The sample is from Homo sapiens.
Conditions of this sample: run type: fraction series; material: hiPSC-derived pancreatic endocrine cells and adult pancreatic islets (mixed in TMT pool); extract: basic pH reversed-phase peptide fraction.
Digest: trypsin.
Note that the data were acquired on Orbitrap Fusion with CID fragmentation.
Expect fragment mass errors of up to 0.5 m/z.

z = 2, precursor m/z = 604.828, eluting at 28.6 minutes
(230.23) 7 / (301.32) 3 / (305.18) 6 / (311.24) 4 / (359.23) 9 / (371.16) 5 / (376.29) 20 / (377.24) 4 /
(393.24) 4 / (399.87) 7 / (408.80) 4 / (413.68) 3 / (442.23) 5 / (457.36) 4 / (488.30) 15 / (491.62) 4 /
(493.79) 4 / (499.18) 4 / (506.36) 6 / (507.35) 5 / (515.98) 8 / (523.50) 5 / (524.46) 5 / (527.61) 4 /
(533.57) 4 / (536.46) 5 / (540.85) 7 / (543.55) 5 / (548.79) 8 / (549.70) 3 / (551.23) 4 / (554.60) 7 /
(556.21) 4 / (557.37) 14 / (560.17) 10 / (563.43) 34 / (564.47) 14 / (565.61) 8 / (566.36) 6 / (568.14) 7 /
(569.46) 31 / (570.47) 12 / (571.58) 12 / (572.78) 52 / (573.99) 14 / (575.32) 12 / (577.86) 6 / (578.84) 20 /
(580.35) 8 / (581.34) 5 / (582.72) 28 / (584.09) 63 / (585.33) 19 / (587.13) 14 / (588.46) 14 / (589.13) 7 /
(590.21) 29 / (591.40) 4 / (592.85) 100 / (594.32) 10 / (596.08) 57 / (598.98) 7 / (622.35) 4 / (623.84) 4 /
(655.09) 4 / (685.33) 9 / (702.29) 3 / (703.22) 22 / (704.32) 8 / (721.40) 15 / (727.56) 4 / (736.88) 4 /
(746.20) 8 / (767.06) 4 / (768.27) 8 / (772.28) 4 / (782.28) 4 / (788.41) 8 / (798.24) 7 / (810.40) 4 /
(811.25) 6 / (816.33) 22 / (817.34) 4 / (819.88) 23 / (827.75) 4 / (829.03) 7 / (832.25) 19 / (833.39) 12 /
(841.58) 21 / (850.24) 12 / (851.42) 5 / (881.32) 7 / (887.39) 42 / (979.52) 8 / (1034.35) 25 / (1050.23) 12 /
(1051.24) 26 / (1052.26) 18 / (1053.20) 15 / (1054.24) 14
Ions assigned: y3 +AFR 393.24; y4 +I 506.36; y6 +NT 721.40; y7 +E 850.24; b1 +(tmt)-E 359.23; b2 +E 488.30; b4 +NT 703.22; b5 +I 816.33; b6 +A 887.39; b7 +F 1034.35; y2-NH3 305.18; y5-NH3 590.21; b3-H2O 584.09; b4-H2O 685.33; parent-H2O++ 596.08; y5-NH3 13C 591.40; b5 13C 817.34; y7 13C 851.42
Plausible peptides:
1. (tmt)-EENTIAFR, probable, 95%
PTMs: a TMT 6/10/11-plex tag on the N-terminus | Chemical formula: C50[13C]4H86N13[15N]O17 | Calculated monoisotopic mass: 1207.6400 Da | Matched intensity: 28% | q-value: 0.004 | Neutral mass: 1207.641 Da | Order not shown by the fragments: N3-T4